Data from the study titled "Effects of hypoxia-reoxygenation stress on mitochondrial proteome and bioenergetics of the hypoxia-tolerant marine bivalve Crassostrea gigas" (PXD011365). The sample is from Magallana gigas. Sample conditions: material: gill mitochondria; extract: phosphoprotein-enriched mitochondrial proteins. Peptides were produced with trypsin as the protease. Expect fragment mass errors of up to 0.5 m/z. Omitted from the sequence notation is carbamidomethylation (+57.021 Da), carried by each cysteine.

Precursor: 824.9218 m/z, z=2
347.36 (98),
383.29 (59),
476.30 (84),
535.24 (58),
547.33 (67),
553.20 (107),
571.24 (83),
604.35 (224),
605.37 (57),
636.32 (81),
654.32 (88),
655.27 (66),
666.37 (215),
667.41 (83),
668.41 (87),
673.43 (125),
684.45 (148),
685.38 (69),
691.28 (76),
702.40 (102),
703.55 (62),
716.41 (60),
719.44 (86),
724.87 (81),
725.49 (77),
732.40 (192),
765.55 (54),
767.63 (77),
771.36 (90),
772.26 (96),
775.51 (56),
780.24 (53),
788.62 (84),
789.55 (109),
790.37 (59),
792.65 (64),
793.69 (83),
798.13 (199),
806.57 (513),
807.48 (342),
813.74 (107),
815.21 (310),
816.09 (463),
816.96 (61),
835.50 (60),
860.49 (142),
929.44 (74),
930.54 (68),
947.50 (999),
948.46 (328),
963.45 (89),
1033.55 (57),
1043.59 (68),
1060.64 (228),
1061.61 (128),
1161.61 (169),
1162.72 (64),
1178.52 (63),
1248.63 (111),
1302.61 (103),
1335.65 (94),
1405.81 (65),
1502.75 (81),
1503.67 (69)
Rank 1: EALSSTISQQQESLK
Confidence in the match: 0.99
PTMs: none
Elemental formula: C68H117N19O28
Mass error: -1.5 ppm
Bonds covered: 12 of 14
Source protein: PH domain-containing protein (A0A8W8HS27)
Location: 224-238
Species: Magallana gigas
Observed mass: 1647.829 Da
Labelled peaks: y3 (347.36) | b4-H2O (383.29) | y4 (476.30) | b6-H2O (571.24) | y5 (604.35) | y5 M+1 (605.37) | y12++ (668.41) | b7-H2O (684.45) | b7 (702.40) | y13++ (724.87) | y6 (732.40) | b8-H2O (771.36) | b8 (789.55) | b8 M+1 (790.37) | precursor-H2O++ (816.09) | y7 (860.49) | y8-H2O (929.44) | y8 (947.50) | y8 M+1 (948.46) | y9-NH3 (1043.59) | y9 (1060.64) | y9 M+1 (1061.61) | y10 (1161.61) | y10 M+1 (1162.72) | y11 (1248.63) | b12 (1302.61) | y12 (1335.65) | b14 (1502.75) | b14 M+1 (1503.67)